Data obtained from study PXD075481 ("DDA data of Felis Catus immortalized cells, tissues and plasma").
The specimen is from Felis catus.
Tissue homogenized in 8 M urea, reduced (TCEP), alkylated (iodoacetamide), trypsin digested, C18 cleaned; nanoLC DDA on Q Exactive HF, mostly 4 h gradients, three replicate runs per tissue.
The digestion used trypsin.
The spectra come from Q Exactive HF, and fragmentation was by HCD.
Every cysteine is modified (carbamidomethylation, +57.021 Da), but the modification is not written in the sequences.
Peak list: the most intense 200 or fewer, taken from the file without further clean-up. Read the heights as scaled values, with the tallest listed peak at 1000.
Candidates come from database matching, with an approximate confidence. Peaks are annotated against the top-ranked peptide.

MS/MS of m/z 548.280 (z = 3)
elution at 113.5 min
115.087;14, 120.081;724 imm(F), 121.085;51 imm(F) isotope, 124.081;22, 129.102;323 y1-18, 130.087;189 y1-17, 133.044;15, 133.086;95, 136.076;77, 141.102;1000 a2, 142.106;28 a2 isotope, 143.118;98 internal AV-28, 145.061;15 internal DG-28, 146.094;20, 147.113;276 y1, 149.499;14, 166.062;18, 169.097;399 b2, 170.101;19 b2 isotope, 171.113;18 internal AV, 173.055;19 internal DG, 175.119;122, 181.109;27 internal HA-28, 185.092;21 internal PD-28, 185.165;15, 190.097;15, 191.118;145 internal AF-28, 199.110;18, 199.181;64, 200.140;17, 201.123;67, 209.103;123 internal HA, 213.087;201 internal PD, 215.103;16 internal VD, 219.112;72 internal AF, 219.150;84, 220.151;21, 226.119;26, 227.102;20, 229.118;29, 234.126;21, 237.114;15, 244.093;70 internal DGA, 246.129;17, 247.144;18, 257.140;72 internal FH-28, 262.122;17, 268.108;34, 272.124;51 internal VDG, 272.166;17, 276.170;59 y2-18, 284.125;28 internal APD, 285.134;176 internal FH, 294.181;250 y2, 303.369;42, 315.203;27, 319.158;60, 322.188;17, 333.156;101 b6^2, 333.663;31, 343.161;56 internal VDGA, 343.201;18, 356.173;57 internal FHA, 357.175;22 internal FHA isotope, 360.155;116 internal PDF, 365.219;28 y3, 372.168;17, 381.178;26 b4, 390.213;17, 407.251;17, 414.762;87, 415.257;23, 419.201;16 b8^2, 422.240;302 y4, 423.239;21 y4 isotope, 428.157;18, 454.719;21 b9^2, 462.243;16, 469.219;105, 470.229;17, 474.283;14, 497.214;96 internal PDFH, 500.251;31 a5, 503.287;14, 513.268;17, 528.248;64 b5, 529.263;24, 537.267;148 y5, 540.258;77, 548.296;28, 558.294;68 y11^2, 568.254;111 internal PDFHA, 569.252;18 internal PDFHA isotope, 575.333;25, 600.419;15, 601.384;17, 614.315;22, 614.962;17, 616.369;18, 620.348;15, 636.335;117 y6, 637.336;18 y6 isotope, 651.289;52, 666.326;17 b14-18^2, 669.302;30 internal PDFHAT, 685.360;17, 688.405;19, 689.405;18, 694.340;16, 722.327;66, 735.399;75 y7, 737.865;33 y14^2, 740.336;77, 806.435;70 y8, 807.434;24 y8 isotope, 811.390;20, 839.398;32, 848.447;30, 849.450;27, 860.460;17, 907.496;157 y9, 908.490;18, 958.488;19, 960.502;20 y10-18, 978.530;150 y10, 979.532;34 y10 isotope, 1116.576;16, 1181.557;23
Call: PAPDFHATAVVDGAFK, probability 99%
Modified residues: none; Elemental formula: C76H111N19O22; Theoretical neutral mass: 1641.8151 Da; Intensity explained: 75%; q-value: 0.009; Taxon: Felis catus; Order not shown by the fragments: P1-A2, P3-D4